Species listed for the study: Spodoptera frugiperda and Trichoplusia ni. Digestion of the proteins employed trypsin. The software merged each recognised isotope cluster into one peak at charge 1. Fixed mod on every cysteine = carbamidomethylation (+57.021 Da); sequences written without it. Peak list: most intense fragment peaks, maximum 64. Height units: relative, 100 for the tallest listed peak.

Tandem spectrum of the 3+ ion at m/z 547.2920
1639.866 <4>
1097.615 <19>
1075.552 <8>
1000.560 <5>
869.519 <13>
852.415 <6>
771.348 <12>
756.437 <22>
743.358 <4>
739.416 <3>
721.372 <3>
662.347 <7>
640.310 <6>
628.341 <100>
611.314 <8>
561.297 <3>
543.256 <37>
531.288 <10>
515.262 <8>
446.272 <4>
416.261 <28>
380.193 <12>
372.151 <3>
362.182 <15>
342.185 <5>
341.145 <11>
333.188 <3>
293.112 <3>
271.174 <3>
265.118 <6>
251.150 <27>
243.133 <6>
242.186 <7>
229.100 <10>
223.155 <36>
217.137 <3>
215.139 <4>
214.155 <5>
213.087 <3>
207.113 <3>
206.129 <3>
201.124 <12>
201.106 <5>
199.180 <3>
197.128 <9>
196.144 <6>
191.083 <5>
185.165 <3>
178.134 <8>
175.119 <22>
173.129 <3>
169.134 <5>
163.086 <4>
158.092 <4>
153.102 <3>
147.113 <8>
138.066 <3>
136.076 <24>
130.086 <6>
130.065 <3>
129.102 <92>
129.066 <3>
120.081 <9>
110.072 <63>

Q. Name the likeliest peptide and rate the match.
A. HIEYPMLKPDQIR [99%]

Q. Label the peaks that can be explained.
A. {"y(1)": 175.119, "y(3)": 416.261, "y(4)": 531.288, "y(5)": 628.341, "y(6)": 756.437, "y(7)": 869.519, "y(8)": 1000.560, "y(9)": 1097.615, "b(2)": 251.150, "b(3)": 380.193, "b(4)": 543.256, "b(5)": 640.310, "b(6)": 771.348, "y(1)-NH3": 158.092, "y(2)-NH3": 271.174, "y(5)-NH3": 611.314, "y(6)-NH3": 739.416, "b(3)-H2O": 362.182, "a(2)": 223.155, "a(4)": 515.262, "a(6)": 743.358, "parent": 1639.866, "int(PM-CO)": 201.106, "int(PD)": 213.087, "int(IE-CO)": 215.139, "int(PM)": 229.100, "int(LK)": 242.186, "int(IE)": 243.133, "int(EY-CO)": 265.118, "int(EY)": 293.112, "int(PDQ)": 341.145, "int(PML)": 342.185, "immonium H": 110.072, "immonium Y": 136.076}